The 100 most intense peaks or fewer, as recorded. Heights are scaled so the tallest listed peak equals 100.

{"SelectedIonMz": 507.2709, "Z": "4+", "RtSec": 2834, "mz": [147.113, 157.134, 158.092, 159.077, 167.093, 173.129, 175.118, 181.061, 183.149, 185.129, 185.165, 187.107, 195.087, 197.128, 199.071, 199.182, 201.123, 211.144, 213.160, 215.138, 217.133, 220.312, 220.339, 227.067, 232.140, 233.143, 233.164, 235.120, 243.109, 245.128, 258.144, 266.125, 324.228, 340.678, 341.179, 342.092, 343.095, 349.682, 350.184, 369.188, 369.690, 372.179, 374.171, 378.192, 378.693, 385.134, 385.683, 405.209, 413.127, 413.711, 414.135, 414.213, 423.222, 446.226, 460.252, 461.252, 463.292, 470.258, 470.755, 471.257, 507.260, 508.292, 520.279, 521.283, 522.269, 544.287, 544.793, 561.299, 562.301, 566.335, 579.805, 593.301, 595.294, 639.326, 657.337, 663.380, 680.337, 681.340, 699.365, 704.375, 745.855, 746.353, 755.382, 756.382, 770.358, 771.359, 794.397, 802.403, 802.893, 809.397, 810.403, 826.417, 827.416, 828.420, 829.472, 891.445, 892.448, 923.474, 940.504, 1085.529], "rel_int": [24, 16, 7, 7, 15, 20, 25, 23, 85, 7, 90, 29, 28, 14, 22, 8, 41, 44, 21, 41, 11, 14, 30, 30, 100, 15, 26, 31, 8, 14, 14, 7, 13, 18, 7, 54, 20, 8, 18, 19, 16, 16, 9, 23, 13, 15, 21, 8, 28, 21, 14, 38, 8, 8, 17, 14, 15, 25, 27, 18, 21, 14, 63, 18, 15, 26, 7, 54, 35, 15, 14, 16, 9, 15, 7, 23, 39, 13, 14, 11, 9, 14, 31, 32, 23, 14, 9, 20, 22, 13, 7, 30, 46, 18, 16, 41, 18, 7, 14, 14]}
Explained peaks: 185.165 a_2+; 520.279 y_4+; 891.445 y_7+; 147.113 y_1+; 213.160 b_2+; 802.403 y_13++; 521.283 y_4+ M+1; 892.448 y_7+ M+1; 639.326 y_5-H2O+; 746.353 y_12++ M+1; 258.144 y_2-H2O+; 1085.529 y_9+; 794.397 y_6+; 745.855 y_12++; 423.222 y_3+; 446.226 y_7++; 405.209 y_3-H2O+; 657.337 y_5+
Proposed sequence: LVPLLNQYGHPHHPFEK, 0.99
Mods: none
Calculated mass: 2025.0585 Da
Share of listed intensity explained: 18%
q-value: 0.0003
From protein: Aldo-keto reductase 1B (Ar1, M9PF61)
Protein positions: 331-347
Organism: Drosophila melanogaster

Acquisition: The sample was obtained from Drosophila melanogaster. Recorded for this sample: material: flight muscle. The digest was prepared with trypsin. Acquired on Q Exactive HF with HCD.